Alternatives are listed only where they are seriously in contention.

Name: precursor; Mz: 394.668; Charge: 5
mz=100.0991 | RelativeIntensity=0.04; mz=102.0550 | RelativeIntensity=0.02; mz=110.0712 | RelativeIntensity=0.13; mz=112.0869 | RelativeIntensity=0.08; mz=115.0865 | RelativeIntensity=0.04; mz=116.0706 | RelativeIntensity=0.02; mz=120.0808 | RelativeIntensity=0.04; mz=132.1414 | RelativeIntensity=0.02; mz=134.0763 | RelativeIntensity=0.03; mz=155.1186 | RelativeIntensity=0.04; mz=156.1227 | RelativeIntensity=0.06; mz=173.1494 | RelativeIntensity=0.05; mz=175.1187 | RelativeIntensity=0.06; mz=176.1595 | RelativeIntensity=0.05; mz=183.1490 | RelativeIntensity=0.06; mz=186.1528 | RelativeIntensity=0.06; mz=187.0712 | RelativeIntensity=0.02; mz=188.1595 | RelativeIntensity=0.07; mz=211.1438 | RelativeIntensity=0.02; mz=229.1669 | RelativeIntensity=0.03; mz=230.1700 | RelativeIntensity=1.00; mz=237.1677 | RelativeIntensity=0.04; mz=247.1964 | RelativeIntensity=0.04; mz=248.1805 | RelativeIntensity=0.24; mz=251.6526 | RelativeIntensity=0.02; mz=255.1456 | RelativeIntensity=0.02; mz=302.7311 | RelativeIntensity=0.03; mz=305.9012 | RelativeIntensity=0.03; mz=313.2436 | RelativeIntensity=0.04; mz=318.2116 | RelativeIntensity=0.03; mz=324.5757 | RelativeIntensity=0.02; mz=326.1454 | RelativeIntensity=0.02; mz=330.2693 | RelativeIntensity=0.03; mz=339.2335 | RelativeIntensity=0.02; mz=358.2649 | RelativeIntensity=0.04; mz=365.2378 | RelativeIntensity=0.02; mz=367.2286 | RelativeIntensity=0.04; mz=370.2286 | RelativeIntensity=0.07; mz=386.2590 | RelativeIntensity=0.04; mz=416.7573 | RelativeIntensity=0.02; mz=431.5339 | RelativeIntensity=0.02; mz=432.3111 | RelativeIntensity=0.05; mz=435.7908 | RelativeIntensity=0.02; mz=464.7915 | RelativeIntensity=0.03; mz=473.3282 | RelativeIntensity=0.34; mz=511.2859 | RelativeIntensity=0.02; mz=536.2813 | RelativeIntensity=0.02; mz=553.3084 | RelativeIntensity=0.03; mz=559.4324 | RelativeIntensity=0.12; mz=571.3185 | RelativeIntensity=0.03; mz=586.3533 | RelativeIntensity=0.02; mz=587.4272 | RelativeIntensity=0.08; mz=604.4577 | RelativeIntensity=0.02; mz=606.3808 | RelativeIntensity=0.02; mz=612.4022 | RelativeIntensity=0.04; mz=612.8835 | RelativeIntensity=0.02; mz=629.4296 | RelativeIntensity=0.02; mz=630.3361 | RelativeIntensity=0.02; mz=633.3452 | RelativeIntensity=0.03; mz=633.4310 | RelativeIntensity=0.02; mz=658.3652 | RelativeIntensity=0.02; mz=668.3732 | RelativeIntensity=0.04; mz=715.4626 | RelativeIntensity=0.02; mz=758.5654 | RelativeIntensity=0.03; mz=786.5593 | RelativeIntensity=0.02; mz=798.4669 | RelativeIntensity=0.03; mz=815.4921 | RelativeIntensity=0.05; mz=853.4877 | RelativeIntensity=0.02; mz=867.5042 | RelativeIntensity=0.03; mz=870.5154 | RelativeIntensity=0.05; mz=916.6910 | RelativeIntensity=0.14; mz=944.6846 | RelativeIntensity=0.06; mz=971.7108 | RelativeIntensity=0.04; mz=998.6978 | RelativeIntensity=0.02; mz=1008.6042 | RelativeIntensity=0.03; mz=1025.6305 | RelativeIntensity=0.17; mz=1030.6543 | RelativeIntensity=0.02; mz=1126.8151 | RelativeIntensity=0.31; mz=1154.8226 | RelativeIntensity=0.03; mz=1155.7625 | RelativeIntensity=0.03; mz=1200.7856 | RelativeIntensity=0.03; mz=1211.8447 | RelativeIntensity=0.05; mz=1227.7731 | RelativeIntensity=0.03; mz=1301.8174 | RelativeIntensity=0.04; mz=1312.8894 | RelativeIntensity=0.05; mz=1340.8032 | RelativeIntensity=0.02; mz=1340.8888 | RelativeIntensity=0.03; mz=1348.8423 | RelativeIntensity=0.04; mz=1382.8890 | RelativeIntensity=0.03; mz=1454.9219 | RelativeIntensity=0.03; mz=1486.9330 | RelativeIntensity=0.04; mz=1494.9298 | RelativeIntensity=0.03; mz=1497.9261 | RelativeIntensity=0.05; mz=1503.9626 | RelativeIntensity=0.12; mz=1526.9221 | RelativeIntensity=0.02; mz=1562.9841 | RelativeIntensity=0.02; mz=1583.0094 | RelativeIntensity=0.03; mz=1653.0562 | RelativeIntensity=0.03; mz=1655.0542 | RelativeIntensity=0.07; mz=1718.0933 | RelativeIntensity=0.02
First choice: [TMT6plex]-K[TMT6plex]K[TMT6plex]PLGERPK[TMT6plex] (99%)
PTMs: a TMT 6/10/11-plex tag on the N-terminus, a TMT 6/10/11-plex tag on K1, a TMT 6/10/11-plex tag on K2 and a TMT 6/10/11-plex tag on K9
Molecular formula: C79[13C]16H165N19[15N]4O20
Calculated mass: 1968.3019 Da
Matched intensity: 45%
Backbone bonds with an ion: 7 of 8
Protein: La-related protein 7 (LARP7, Q4G0J3)
Residues: 112-120
Taxon: Homo sapiens
Measured neutral mass: 1968.304 Da
Order not shown by the fragments: P8-K9
Peak annotations:
m/z 102.0550: immonium E
m/z 112.0869: immonium R-NH3
m/z 230.1700: whole tag
m/z 237.1677: y2²⁺
m/z 358.2649: y1-H2O
m/z 464.7915: y6²⁺
m/z 473.3282: y2
m/z 553.3084: int PLGER
m/z 559.4324: a1
m/z 587.4272: b1
m/z 612.4022: y3-NH3
m/z 629.4296: y3
m/z 798.4669: y5-NH3
m/z 815.4921: y5
m/z 916.6910: a2
m/z 944.6846: b2
m/z 1008.6042: y7-NH3
m/z 1025.6305: y7
m/z 1154.8226: b4
m/z 1211.8447: b5
m/z 1312.8894: a6
m/z 1340.8888: b6
m/z 1382.8890: y8

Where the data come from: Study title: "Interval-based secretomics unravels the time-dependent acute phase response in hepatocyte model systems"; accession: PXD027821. Sample species: Homo sapiens. The study measures time-resolved protein secretion of the hepatocyte cell lines HepG2 and HepaRG after acute-phase stimulation with IL1b or IL6, using short serum-free collection windows over several days. It also tests ADAM and matrix metalloprotease inhibitors, such as TAPI-0, for their effect on cell surface shedding. Samples were multiplexed with TMT labels. Conditions of this sample: material: secretome (cell culture supernatant). Protease: trypsin. Instrument used: Q Exactive.